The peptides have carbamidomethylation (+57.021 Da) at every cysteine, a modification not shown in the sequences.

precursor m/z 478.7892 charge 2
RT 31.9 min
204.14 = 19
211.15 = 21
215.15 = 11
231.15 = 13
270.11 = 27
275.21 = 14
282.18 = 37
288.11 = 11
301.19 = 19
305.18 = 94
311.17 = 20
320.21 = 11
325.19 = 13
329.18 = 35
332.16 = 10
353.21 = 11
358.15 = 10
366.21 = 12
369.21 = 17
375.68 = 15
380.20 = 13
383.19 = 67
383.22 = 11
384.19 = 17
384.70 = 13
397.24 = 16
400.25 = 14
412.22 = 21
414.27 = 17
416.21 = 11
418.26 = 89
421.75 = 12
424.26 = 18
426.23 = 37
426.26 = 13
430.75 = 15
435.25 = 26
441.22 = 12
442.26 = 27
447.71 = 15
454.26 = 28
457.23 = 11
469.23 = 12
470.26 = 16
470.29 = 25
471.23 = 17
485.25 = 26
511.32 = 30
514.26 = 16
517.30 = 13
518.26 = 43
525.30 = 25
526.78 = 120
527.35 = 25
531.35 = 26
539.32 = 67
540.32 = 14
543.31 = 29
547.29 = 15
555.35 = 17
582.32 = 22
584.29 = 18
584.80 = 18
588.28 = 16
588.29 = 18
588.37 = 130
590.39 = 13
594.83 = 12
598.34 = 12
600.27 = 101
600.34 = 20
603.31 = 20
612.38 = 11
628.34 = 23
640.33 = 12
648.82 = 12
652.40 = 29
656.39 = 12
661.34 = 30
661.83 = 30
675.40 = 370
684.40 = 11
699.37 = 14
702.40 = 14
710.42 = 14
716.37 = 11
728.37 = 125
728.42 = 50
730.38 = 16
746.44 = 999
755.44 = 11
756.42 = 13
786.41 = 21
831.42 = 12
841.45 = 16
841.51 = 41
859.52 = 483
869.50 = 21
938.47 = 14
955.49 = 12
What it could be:
#1 PLASGLLTGK (prob. 0.99)
Precursor mass error: -6.7 ppm | Explained intensity: 60% | Bonds covered: 7 of 9 | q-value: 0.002 | Neutral mass: 955.564 Da | Cleavage: one end was not made by the enzyme | Order taken from the database: T8-K10
Ions assigned: y8 at 746.44, y9 at 859.52, y7 at 675.40, y6 at 588.37, y3 at 305.18, y4 at 418.26, b6 at 539.32, y8-H2O at 728.42, y9-H2O at 841.51, b3 at 282.18, b5 at 426.23, internal LASG at 329.18, a6 at 511.32, b7 at 652.40, y5 at 531.35, b2 at 211.15, b4 at 369.21, y4-H2O at 400.25, y9-NH3++ at 421.75

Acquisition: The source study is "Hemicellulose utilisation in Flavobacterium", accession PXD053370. The sample is from Flavobacterium sp. F52. Sample details: material: whole cells; medium: minimal A medium with glucose. Peptides were produced with trypsin as the protease. Run on Orbitrap Fusion.